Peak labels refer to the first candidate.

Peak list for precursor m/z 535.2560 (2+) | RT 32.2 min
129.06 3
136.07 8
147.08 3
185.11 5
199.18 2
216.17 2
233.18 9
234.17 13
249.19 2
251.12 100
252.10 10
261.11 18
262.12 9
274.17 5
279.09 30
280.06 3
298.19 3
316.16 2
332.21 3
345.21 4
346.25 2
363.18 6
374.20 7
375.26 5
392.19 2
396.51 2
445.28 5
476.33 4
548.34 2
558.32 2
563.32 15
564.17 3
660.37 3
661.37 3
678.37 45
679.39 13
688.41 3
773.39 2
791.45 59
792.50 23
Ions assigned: 251.12 = a(2), 791.45 = y(7), 678.37 = y(6), 279.09 = b(2), 792.50 = y(7)+i, 261.11 = b(2)-H2O, 563.32 = y(5), 234.17 = y(2), 679.39 = y(6)+i, 136.07 = immonium Y, 374.20 = b(3)-H2O, 363.18 = y(3), 345.21 = y(3)-H2O, 476.33 = y(4), 564.17 = y(5)+i, 147.08 = y(1), 129.06 = y(1)-H2O, 661.37 = y(6)-NH3, 660.37 = y(6)-H2O, 216.17 = y(2)-H2O, 773.39 = y(7)-H2O, 392.19 = b(3)
Peptide call: DYLDSLESK (0.99)
Mods: none
Formula: C46H72N10O19
Monoisotopic mass: 1068.4975 Da
Mass error: -0.1 ppm
Share of listed intensity explained: 83%
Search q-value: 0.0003
Taxon: Ruminiclostridium cellulolyticum
Observed mass: 1068.497 Da
Order not fixed by the main ion series: D1-Y2

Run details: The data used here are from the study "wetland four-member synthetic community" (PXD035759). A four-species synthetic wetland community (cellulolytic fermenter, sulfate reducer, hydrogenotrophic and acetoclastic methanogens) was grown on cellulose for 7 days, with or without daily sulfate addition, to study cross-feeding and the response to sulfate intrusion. Recorded for this sample: organism: Ruminiclostridium cellulolyticum + Desulfovibrio vulgaris + Methanospirillum hungatei + Methanosaeta concilii; strain: H10 + Hildenborough + JF-1 + GP6; material: cells (quad-culture cell pellet); medium: modified VM medium with 10 g/L cellulose. The proteins underwent trypsin digestion. Instrument and fragmentation method: LTQ Orbitrap Elite, HCD. Low-resolution MS/MS; allow 0.5 m/z on fragment masses.